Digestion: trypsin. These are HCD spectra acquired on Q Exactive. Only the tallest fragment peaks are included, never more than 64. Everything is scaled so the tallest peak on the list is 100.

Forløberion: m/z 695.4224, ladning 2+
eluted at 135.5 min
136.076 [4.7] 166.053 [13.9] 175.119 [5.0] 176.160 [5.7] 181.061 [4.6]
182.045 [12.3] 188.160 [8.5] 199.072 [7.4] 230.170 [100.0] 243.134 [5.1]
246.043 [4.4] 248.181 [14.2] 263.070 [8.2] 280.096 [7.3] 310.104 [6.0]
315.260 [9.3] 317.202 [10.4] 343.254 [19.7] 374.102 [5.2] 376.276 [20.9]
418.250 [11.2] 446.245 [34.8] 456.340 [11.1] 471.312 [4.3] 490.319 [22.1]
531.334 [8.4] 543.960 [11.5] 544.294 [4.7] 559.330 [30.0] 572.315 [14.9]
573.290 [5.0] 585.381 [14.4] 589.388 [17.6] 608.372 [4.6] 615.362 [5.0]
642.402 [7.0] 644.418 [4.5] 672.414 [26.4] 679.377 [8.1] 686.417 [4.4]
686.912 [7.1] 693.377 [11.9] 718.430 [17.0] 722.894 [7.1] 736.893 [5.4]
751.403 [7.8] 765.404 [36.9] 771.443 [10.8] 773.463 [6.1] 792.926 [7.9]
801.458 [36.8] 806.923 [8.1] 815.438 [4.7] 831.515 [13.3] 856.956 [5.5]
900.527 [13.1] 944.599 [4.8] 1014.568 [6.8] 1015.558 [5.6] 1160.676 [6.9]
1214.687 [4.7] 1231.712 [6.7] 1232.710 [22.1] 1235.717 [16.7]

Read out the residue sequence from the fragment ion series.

Precursor: m/z 695.4224; charge: 2+; neutral mass: 1388.830 Da.

y fragments, read from the C-terminus, starting with one water and one proton (19.018):
y1 376.276: +357.258 = K(+229.16)
y2 490.319: +114.043 = N
y3 589.388: +99.069 = V
y4 718.430: +129.042 = E
y5 831.515: +113.085 = L/I
y6 944.599: +113.084 = L/I
End of the y ladder to MH+: 445.24 = possibly D + T, or E + S, after taking off the terminal +229.16

b series, read from the N-terminus, starting from a proton (1.007):
b1 317.202: +316.195 = S with the terminal +229.16
b2 446.245: +129.043 = E
b3 559.330: +113.085 = L/I
b4 672.414: +113.084 = L/I
b5 801.458: +129.044 = E
b6 900.527: +99.069 = V
b7 1014.568: +114.041 = N
Last b -> MH+ - H2O (whole peptide): 357.26 = K(+229.16)

matched_peptide = (tmt)-SELLEVNK(tmt); calculated_mass = 1388.828 Da. Telling L from I takes more than these masses.

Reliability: 99%
Interpreted peaks: 230.170 [tag ion], 317.202 [b1], 376.276 [y1], 418.250 [a2], 446.245 [b2], 490.319 [y2], 531.334 [a3], 559.330 [b3], 589.388 [y3], 644.418 [a4], 672.414 [b4], 686.417 [p-H2O++], 686.912 [p-NH3++], 718.430 [y4], 773.463 [a5], 801.458 [b5], 831.515 [y5], 900.527 [b6], 944.599 [y6], 1014.568 [b7]